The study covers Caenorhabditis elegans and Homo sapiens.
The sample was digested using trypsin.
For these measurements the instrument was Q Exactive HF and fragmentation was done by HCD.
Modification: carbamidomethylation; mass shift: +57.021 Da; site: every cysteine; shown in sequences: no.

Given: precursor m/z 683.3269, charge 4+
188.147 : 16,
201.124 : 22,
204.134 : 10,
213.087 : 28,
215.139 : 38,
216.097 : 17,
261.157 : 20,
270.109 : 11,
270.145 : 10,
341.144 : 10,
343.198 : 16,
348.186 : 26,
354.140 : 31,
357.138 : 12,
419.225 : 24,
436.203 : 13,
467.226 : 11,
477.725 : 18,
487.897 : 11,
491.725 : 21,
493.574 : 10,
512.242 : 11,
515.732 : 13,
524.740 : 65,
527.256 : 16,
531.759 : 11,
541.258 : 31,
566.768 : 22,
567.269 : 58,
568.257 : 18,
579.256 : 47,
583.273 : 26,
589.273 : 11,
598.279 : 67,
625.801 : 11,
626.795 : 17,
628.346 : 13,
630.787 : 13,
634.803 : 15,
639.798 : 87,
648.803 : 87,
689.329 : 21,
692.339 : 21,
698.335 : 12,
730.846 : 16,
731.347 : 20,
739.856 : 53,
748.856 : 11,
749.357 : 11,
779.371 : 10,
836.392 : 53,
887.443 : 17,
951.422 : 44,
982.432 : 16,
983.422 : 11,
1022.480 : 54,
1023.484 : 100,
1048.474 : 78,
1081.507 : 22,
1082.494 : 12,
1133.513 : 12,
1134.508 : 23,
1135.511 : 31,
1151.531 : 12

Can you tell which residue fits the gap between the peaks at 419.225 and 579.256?
Difference 160.031, in line with cysteine (C) with carbamidomethylation (residue mass 160.031).

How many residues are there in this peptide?
Length: 27 residues.

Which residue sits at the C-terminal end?
It is lysine (K).

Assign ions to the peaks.
648.803: b(12)^2
639.798: b(12)-H2O^2
1048.474: y(11)
598.279: b(11)^2
524.740: y(11)^2
836.392: y(9)
739.856: b(14)-H2O^2
579.256: y(6)
951.422: y(10)
354.140: b(3)
541.258: b(10)^2
1135.511: y(12)
213.087: int(PD)
348.186: y(4)
419.225: y(5)
1081.507: b(10)
201.124: int(TV)
689.329: b(13)-H2O^2
692.339: y(7)
491.725: b(9)^2
261.157: y(3)
568.257: y(12)^2
216.097: int(NT)
982.432: b(9)
515.732: y(11)-H2O^2
357.138: int(SPDG)
698.335: b(13)^2
467.226: b(4)
270.109: int(PDG)
589.273: b(11)-H2O^2
749.357: b(14)^2 isotope
748.856: b(14)^2
204.134: y(2)
779.371: y(8)

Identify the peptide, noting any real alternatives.
TN(deam)HIGHTGYVNTVTVSPDGSLCASGGK
Probability correct: 0.95